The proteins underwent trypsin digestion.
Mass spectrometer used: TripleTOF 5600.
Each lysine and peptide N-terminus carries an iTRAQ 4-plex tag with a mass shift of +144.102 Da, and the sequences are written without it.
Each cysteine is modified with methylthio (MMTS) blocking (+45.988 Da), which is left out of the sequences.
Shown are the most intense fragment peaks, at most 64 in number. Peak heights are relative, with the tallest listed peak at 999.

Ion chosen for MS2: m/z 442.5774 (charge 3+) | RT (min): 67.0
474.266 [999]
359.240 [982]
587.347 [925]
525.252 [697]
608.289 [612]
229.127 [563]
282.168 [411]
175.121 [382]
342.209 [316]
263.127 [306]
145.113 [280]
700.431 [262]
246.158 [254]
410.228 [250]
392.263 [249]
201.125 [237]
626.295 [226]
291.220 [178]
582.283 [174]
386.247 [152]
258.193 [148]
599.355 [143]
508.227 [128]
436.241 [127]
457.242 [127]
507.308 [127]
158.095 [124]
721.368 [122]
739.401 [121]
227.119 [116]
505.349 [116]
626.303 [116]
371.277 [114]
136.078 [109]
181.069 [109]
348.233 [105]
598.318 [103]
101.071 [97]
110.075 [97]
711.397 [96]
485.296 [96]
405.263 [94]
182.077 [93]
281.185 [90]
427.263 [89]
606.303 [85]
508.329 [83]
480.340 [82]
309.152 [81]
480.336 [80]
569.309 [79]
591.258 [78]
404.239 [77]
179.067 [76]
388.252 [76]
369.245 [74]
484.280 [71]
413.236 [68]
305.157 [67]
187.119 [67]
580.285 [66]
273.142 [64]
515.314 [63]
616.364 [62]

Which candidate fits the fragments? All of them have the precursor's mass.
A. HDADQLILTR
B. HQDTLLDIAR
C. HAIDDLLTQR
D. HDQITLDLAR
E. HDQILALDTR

Best fit: B
Compare the matched b and y ions: 2 for A, 11 for B, 2 for C, 8 for D and 4 for E.

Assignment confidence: 99%
Fragment ions: 474.266 [y4]; 359.240 [y3]; 587.347 [y5]; 525.252 [b3]; 608.289 [b4-H2O]; 229.127 [y2-NH3]; 282.168 [b1]; 175.121 [y1]; 342.209 [y3-NH3]; 263.127 [b3^2]; 700.431 [y6]; 246.158 [y2]; 410.228 [b2]; 508.227 [b3-NH3]; 457.242 [y4-NH3]; 158.095 [y1-NH3]; 721.368 [b5-H2O]; 626.303 [b4]; 101.071 [Imm-Q]; 413.236 [internal LDIA]